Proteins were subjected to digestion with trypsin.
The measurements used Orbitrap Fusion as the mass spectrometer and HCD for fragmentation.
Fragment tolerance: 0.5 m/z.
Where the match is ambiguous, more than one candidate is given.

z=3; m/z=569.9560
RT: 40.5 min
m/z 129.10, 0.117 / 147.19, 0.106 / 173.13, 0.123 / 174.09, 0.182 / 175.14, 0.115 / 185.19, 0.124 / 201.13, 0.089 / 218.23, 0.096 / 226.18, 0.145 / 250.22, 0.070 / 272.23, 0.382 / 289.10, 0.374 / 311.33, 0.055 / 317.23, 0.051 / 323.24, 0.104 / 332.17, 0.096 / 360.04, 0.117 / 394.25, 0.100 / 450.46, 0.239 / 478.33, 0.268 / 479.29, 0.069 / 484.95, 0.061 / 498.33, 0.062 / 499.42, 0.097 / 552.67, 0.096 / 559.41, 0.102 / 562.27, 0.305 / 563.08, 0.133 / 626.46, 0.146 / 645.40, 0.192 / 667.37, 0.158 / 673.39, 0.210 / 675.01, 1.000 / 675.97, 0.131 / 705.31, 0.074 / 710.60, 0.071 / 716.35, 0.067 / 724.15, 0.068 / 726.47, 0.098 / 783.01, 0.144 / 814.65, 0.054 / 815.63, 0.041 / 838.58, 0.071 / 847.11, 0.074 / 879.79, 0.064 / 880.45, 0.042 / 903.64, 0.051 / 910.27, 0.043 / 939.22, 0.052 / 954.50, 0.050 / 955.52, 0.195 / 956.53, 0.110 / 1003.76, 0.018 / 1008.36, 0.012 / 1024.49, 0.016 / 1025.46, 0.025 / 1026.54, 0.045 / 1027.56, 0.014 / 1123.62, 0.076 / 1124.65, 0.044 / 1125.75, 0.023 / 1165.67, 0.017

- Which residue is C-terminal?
  Lysine, K.

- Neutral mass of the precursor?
  1706.846 Da = 3 × (m/z − 1.00728).

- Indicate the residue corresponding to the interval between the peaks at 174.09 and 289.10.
  The difference is 115.01, which corresponds to aspartate (D), residue mass 115.03.

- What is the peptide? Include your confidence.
  [Acetyl]-MDAPGAPAPAAAPSSARK (secure)

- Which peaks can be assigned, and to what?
  147.19: y1
645.40: y6
323.24: y6(2+)
716.35: y7
394.25: y8(2+)
955.52: y10
478.33: y10(2+)
1026.54: y11
1123.62: y12
562.27: y12(2+)
626.46: y14(2+)
675.01: y15(2+)
450.46: y15(3+)
710.60: y16(2+)
174.09: b1
289.10: b2
360.04: b3
129.10: y1-H2O
332.17: a3
956.53: y10 M+1
1027.56: y11 M+1
1124.65: y12 M+1

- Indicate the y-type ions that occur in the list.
  y1, y6, y7, y8, y10, y11, y12, y14, y15 and y16.